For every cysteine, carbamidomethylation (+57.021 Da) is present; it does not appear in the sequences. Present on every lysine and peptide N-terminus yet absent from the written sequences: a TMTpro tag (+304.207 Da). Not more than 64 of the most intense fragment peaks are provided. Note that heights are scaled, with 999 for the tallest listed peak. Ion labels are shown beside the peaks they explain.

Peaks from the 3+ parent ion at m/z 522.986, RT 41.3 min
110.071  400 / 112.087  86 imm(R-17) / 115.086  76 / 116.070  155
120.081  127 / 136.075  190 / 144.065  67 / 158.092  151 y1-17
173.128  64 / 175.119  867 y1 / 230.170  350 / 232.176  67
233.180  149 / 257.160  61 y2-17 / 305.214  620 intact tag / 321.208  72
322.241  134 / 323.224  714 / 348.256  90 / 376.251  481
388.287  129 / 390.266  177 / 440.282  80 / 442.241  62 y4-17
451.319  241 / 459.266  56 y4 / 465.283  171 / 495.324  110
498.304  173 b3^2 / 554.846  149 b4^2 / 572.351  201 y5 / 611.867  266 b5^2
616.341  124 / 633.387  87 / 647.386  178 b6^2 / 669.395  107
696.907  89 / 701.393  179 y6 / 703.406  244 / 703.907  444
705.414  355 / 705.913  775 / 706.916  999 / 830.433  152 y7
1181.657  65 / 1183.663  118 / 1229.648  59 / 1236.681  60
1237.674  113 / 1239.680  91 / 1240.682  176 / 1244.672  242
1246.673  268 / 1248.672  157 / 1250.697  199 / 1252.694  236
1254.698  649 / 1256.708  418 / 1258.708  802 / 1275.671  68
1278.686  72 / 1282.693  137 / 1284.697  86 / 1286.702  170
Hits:
  KEELNAVR, probability 99%
Mods: only the fixed ones; Elemental formula: C56[13C]14H121N15[15N]4O20; Calculated monoisotopic mass: 1565.9386 Da; Bonds covered: 7 of 7; From protein: Dystrophin (DMD, P11532); Protein positions: 1923-1930; Protein's organism: Homo sapiens; Observed mass: 1565.936 Da; Order not fixed by the main ion series: none

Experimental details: Taxonomy: Homo sapiens. Peptides were generated by digestion with trypsin. Precursors were fragmented using HCD; instrument: Orbitrap Exploris 480.